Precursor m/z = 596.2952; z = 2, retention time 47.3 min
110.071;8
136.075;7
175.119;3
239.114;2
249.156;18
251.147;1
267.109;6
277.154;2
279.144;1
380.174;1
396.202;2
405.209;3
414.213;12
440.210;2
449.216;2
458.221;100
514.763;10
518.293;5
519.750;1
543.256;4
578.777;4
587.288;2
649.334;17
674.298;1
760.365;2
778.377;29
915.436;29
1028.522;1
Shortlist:
1. YIHEMLTER [99%]
Molecular formula: C52H82N14O16S | Theoretical neutral mass: 1190.5754 Da | Precursor error: +0.4 ppm | Explained intensity: 96% | Backbone bonds with an ion: 7 of 8 | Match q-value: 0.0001 | Residues whose order the peaks leave open: T7-E8
Marked peaks:
110.071;8 <H immonium>
136.075;7 <Y immonium>
175.119;3 <y1>
239.114;2 <int(HE-CO)>
249.156;18 <a2>
251.147;1 <unassigned>
267.109;6 <int(HE)>
277.154;2 <b2>
279.144;1 <unassigned>
380.174;1 <unassigned>
396.202;2 <b3-H2O>
405.209;3 <y3>
414.213;12 <b3>
440.210;2 <unassigned>
449.216;2 <y7-H2O++>
458.221;100 <y7++>
514.763;10 <y8++>
518.293;5 <y4>
519.750;1 <unassigned>
543.256;4 <b4>
578.777;4 <unassigned>
587.288;2 <parent-H2O++>
649.334;17 <y5>
674.298;1 <b5>
760.365;2 <y6-H2O>
778.377;29 <y6>
915.436;29 <y7>
1028.522;1 <y8>

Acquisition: Species of origin: Paramecium triaurelia. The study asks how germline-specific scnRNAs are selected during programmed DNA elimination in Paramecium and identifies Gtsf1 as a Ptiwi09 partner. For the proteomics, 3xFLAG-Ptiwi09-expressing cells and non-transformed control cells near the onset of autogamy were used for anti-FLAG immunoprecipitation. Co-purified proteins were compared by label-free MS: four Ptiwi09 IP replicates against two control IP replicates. Sample conditions: strain: 51; material: whole cells; time: about 1.5 h before onset of autogamy; extract: anti-FLAG immunoprecipitation. The sample was digested using trypsin. The measurements were made on LTQ Orbitrap Elite.